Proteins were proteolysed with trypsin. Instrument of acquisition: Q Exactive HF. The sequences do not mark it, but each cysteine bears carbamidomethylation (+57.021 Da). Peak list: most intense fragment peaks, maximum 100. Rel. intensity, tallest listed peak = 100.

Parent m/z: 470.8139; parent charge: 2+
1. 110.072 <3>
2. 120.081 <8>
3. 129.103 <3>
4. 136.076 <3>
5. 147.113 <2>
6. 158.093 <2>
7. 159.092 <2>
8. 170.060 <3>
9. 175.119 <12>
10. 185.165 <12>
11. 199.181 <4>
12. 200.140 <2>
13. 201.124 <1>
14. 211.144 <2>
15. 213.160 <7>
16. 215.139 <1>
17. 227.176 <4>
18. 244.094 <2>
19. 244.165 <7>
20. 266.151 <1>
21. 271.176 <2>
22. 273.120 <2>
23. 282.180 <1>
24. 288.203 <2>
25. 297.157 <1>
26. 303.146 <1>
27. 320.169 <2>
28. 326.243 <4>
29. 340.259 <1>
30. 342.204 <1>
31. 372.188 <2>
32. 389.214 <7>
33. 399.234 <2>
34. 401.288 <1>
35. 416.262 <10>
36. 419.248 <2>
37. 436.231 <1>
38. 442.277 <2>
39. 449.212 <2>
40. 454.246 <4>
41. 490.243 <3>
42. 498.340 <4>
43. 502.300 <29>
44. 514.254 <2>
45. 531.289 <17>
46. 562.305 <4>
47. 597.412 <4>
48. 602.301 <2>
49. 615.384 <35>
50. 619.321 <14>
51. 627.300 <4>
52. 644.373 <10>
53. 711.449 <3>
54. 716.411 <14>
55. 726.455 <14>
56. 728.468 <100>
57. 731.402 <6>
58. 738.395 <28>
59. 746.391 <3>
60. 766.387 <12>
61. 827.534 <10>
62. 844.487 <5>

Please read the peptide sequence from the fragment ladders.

The uncharged mass of the precursor at m/z 470.8139 (2+) is 939.613 Da.

Reading the y ions from the C-terminus, with water plus a proton (19.018) as the start:
y1 175.119: +156.101 = R
y3 389.214: +214.095 = a mass that would fit D + V
y4 502.300: +113.086 = L/I
y5 615.384: +113.084 = L/I
y6 728.468: +113.084 = L/I
y7 827.534: +99.066 = V
Spacing between the final y ion and MH+: 113.09 = L/I

The b ions, taken from the N-terminus, build up from a proton (1.007):
b2 213.160: +212.153 = a mass that would fit L/I + V
b3 326.243: +113.083 = L/I

Result: LVLLL[214.095]R, incomplete where a mass is shown. L = Leu or Ile.

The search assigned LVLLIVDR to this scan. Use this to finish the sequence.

Gap 214.095 -> VD (214.095)
Peptide mass: 939.612 Da (calculated).

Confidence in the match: 99%
Labelled peaks: 158.093 -> y1-NH3 | 175.119 -> y1 | 185.165 -> a2 | 199.181 -> int. LL-CO | 213.160 -> b2 | 227.176 -> int. LL | 273.120 -> y2-NH3 | 326.243 -> b3 | 340.259 -> int. LLI | 372.188 -> y3-NH3 | 389.214 -> y3 | 502.300 -> y4 | 615.384 -> y5 | 728.468 -> y6 | 827.534 -> y7